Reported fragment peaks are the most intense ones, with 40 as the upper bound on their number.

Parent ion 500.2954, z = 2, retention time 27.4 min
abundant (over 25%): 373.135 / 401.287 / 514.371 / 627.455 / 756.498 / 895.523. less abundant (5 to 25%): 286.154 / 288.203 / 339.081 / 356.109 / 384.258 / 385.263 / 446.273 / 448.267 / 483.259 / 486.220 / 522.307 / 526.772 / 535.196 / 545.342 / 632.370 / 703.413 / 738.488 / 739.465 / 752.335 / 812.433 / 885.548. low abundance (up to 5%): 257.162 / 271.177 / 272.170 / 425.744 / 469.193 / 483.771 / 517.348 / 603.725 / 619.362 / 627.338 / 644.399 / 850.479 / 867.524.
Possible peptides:
1) NEELILLR: 99%
Modifications: none
Precursor mass error: +0.2 ppm
Share of listed intensity explained: 69%
Protein match: Lipoprotein (MXAN_4747, Q1D364)
Species: Myxococcus xanthus
Measured neutral mass: 998.576 Da
Order not fixed by the main ion series: L7-R8
Identified fragments: {"288.203": "y2", "401.287": "y3", "514.371": "y4", "627.455": "y5", "756.498": "y6", "885.548": "y7", "373.135": "b3", "486.220": "b4", "271.177": "y2-17", "384.258": "y3-17", "738.488": "y6-18", "739.465": "y6-17", "867.524": "y7-18", "356.109": "b3-17", "469.193": "b4-17"}

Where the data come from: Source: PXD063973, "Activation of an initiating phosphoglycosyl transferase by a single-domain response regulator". The biological source of the sample is Myxococcus xanthus DK 1622. Protein digestion was performed with trypsin. Setup: Orbitrap Exploris 480, HCD.